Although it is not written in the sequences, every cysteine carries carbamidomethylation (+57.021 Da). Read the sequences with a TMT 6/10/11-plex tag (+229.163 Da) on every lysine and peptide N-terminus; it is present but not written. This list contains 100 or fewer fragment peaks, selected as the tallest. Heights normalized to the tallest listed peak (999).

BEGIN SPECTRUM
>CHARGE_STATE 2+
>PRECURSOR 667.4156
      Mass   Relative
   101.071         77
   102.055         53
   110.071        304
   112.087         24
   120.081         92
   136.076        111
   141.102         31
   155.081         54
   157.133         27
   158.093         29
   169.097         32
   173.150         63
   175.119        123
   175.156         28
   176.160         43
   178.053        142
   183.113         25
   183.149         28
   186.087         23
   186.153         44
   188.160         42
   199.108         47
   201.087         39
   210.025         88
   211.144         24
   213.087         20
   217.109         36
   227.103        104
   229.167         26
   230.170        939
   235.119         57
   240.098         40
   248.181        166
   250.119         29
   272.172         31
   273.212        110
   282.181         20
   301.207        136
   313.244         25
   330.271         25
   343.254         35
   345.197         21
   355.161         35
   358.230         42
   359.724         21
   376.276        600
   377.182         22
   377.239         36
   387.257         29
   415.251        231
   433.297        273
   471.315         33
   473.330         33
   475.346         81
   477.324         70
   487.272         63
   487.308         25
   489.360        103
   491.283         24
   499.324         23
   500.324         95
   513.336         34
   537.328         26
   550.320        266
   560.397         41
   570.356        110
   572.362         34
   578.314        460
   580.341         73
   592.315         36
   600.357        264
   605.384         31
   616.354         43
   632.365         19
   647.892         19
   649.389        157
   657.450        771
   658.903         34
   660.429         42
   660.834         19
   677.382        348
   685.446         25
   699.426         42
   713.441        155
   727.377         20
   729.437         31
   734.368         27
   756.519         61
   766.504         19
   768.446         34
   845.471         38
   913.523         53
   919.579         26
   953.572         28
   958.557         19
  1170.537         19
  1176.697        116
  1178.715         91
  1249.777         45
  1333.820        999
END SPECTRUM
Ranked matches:
* ANYVPALK (confidence 99%)
PTMs: only the fixed ones; Theoretical neutral mass: 1332.8171 Da; Bonds covered: 7 of 7; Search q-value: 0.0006; Source protein: Protein ELYS (AHCTF1, Q8WYP5); Location: 962-969; Species: Homo sapiens
Peak annotations:
1333.820: precursor+
230.170: tag ion
657.450: y4+
376.276: y1+
578.314: b3+
677.382: b4+
550.320: a3+
415.251: b2+
649.389: a4+
301.207: b1+
136.076: immonium Y
273.212: a1+
489.360: y2+
756.519: y5+
560.397: y3+
845.471: b6+
658.903: precursor-NH3++
387.257: a2+
919.579: y6+
377.182: int. NYV
282.181: int. PAL
958.557: b7+

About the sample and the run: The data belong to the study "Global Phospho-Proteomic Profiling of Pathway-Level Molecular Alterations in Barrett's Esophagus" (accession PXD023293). The sample was sourced from Homo sapiens. Conditions of this sample: material: esophageal biopsy; multiplexed: Barrett's esophagus, paired adjacent normal and non-Barrett's control biopsies. Digestion was done with trypsin. These spectra were measured on Q Exactive HF-X. Processing: isotope clusters collapsed and converted to charge 1; other peaks left as measured.